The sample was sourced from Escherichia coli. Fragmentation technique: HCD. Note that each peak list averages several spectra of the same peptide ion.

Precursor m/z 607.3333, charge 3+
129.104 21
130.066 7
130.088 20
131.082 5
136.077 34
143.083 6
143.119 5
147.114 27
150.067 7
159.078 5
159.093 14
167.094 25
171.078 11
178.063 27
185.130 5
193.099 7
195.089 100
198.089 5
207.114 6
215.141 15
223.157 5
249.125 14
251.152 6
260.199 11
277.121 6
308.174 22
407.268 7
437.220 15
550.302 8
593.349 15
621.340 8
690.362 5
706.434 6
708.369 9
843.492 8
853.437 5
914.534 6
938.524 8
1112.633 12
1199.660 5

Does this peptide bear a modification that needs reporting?
None.

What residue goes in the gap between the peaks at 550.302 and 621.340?
The residue matching the gap of 71.038 is alanine (A), residue mass 71.037.

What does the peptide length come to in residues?
Number of residues: 16.

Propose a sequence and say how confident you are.
#1 GHIELASPTAHIWFLK (0.99)

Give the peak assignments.
147.114 -> y1, 260.199 -> y2, 407.268 -> y3, 593.349 -> y4, 706.434 -> y5, 843.492 -> y6, 914.534 -> y7, 1112.633 -> y9, 1199.660 -> y10, 195.089 -> b2, 308.174 -> b3, 437.220 -> b4, 550.302 -> b5, 621.340 -> b6, 708.369 -> b7, 129.104 -> y1-H2O, 130.088 -> y1-NH3, 690.362 -> b7-H2O, 167.094 -> a2, 131.082 -> internal AS-CO, 159.078 -> internal AS, 185.130 -> internal LA, 223.157 -> internal HI-CO, 251.152 -> internal HI, 159.093 -> immonium W

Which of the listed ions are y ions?
y1, y2, y3, y4, y5, y6, y7, y9 and y10.

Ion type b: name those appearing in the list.
b2, b3, b4, b5, b6 and b7.